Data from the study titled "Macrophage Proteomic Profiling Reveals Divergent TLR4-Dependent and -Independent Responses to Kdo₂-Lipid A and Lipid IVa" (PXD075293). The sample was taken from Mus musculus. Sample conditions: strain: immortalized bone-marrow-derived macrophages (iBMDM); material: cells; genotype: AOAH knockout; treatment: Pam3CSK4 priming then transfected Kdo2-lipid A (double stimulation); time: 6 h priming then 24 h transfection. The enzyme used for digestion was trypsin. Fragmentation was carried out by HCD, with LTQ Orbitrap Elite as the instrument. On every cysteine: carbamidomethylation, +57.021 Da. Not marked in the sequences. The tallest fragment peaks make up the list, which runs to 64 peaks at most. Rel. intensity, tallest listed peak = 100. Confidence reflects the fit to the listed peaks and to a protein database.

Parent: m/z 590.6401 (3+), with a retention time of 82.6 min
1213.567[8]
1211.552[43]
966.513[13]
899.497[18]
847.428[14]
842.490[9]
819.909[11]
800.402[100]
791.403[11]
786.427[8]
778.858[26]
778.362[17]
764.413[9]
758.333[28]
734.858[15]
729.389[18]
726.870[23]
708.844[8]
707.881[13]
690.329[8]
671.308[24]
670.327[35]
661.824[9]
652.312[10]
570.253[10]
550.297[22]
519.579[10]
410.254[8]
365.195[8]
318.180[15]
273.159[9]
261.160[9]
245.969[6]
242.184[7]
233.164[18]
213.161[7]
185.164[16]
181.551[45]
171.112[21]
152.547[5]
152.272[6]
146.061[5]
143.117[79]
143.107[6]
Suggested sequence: GIFIKPGADLSTGHDEL
Estimated probability: 0.99
Alternatives: nothing close
Intensity explained: 54% | Bonds covered: 8 of 16 | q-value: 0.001 | Source protein: Stromal cell-derived factor 2-like protein 1 (Sdf2l1, Q9ESP1) | Location: 205-221 | Taxon: Mus musculus
Ions assigned:
800.402,y15++
143.117,a2
1211.552,y12
670.327,y13++
758.333,y7
726.870,y14++
171.112,b2
899.497,b9
233.164,internal IF-CO
318.180,b3
791.403,y15-H2O++
819.909,b16++
570.253,y5
261.160,internal IF
242.184,internal IK